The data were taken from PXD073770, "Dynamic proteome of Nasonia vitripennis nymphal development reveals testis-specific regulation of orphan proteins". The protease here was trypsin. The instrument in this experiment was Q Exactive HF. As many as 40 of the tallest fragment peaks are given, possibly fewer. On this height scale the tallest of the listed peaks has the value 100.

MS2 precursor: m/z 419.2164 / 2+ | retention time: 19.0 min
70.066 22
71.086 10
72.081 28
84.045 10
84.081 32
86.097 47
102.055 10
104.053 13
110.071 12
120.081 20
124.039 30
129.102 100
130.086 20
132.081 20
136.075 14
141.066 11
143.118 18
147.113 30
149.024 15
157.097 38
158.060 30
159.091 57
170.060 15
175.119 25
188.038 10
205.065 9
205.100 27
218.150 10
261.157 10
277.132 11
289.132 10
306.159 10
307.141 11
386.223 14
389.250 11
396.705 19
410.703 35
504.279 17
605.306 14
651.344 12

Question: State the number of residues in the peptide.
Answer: 7 residues in total.

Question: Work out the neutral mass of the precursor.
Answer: First m/z − 1.00728, then × 2: 836.418 Da.

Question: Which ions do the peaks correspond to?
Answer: 84.081 [K-NH3 immonium] | 120.081 [F immonium] | 129.102 [y1-H2O+] | 130.086 [y1-NH3+] | 147.113 [y1+] | 159.091 [W immonium] | 261.157 [y3+] | 306.159 [a2+] | 389.250 [y4+] | 410.703 [precursor-NH3++] | 504.279 [y5+] | 651.344 [y6+]

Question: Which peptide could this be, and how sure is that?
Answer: WFDKGGK [firm]

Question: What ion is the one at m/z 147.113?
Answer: The signal at m/z 147.113 is annotated y1+: the last residue (K), charge 1+.

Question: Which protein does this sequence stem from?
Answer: NADP-dependent oxidoreductase domain-containing protein (100114086, A0A7M7GCF8), residues 85 to 91 (not unique: other genes encoding it, 1).

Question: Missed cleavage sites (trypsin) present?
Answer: 1 missed, following K4.

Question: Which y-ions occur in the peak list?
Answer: y1, y3, y4, y5 and y6.